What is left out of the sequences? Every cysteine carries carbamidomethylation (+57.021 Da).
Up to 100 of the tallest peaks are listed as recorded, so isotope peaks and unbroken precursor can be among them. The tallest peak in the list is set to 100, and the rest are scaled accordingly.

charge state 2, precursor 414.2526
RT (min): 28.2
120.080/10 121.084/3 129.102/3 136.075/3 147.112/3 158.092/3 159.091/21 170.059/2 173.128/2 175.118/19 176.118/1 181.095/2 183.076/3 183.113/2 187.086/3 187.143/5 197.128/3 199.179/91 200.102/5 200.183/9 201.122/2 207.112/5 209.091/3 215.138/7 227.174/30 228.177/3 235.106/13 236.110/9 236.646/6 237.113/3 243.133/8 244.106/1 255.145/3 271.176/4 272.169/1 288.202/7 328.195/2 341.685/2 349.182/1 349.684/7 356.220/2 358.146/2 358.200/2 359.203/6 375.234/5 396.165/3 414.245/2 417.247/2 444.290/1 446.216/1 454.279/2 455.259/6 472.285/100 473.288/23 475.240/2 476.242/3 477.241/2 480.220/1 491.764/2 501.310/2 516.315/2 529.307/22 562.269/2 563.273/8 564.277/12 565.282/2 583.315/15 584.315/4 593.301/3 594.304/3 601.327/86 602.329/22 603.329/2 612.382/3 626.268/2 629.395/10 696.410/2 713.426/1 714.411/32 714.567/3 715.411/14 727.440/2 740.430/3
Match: LLEISPR (confidence 99%)
PTMs: none
Chemical formula: C37H66N10O11
Calculated monoisotopic mass: 826.4913 Da
Cleavages seen: 6 of 6
Organism: Caenorhabditis elegans
Precursor neutral mass: 826.491 Da
Fragment matches: 158.092: y1-NH3, 173.128: internal IS-CO, 175.118: y1, 183.113: internal IS-H2O, 199.179: a2, 200.183: a2 13C, 201.122: internal IS, 215.138: internal LE-CO, 227.174: b2, 228.177: b2 13C, 236.646: y4^2+, 243.133: internal LE, 255.145: y2-NH3, 272.169: y2, 356.220: b3, 359.203: y3, 454.279: y4-H2O, 455.259: y4-NH3, 472.285: y4, 473.288: y4 13C, 583.315: y5-H2O, 584.315: y5-H2O 13C, 601.327: y5, 602.329: y5 13C, 603.329: y5 13C2, 714.411: y6, 715.411: y6 13C

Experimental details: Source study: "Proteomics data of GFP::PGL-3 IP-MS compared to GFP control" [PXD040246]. Organism(s): Caenorhabditis elegans. Immunoprecipitation-mass spectrometry was used to identify protein components of PGL granules in heat-stressed Caenorhabditis elegans embryos. GFP::PGL-3 was pulled down with GFP-Trap beads from extracts of embryos grown at 26 °C and compared with a GFP-only control pull-down. Conditions of this sample: material: embryos; treatment: heat stress (26 °C); extract: GFP-Trap immunoprecipitation. Protease used: trypsin. Spectra were recorded on Orbitrap Exploris 480 using HCD fragmentation.